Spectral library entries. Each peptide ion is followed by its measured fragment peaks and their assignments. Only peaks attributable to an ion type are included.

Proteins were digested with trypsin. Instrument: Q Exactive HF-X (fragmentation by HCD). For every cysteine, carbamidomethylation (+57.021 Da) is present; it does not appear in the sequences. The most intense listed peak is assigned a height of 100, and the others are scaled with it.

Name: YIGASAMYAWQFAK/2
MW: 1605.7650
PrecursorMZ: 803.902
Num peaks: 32
104.055 11 immonium M
120.083 15 immonium F
129.068 4 int GA
129.104 14 y1-H2O
130.089 10 y1-NH3
136.078 78 immonium Y
143.120 4 int IG-CO
147.115 21 y1
159.094 6 immonium W
171.116 7 int IG
201.126 7 y2-NH3
216.102 4 int GAS
218.154 6 y2
242.153 12 int IGA
249.163 100 a2
277.158 24 b2
334.181 28 b3
365.225 9 y3
377.222 4 a4
405.220 5 b4
474.241 5 b5-H2O
475.275 4 y4-H2O
476.261 4 y4-NH3
493.285 9 y4
679.367 15 y5
750.406 16 y6
913.472 19 y7
1044.514 16 y8
1115.553 11 y9
1202.583 17 y10
1273.622 4 y11
1330.644 37 y12
Est. probability: 99%

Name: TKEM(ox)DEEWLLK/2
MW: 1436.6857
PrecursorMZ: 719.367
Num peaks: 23
129.104 100 y1-H2O
130.088 18 y1-NH3
147.115 41 y1
159.095 7 immonium W
212.142 9 b2-H2O
230.153 35 b2
260.200 34 y2
359.198 10 b3
373.285 11 y3
559.365 8 y4
668.834 12 y10²⁺
669.339 14 y10²⁺ M+1
687.360 19 precursor-CH4SO²⁺
710.366 9 precursor-H2O²⁺
817.457 7 y6
879.350 7 b7
932.489 7 y7
1061.491 7 y8-H2O
1065.421 10 b8
1079.516 8 y8
1144.567 20 y9-CH4SO
1178.529 13 b9
1208.563 22 y9
Est. probability: 90%